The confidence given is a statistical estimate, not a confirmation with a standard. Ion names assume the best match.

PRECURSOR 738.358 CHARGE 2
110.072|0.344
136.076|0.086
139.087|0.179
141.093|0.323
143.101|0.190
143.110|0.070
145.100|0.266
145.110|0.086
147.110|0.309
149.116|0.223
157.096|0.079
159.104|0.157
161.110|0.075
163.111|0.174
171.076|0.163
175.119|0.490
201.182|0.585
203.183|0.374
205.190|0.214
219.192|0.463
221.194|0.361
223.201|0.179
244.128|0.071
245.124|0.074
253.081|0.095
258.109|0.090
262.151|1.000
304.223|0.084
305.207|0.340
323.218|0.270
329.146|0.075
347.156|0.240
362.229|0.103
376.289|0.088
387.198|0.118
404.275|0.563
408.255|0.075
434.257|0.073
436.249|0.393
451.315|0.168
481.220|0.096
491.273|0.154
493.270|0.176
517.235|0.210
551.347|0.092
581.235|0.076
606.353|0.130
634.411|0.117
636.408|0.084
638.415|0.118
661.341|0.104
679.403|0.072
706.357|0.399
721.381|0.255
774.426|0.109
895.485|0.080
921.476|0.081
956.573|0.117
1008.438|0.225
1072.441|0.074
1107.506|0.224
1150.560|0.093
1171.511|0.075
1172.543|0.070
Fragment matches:
175.12 y1
262.15 y2
581.24 y5
1072.44 y9
404.28 b1
551.35 b2
679.40 b3
895.49 b5
245.12 y2-NH3
517.24 y5-CH4SO
1008.44 y9-CH4SO
376.29 a1
706.36 precursor-CH4SO++
Hits:
1. [iTRAQ8plex]-VFQTDM[Oxidation]GDSR	secure
Elemental formula: C54[13C]7H98N17[15N]O22S
Intensity explained: 27%
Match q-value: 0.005
Source protein: Putative chondroadherin-like protein (C7M84_004348, A0A423TKQ5)
Position in protein: 104-113
Protein's organism: Penaeus vannamei
Neutral mass: 1474.701 Da

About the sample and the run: The sample derives from Penaeus vannamei. Sample conditions: material: hepatopancreas; treatment: white spot syndrome virus infection; time: 12 h post infection. Protein digestion was performed with trypsin. Spectrometer: Q Exactive HF.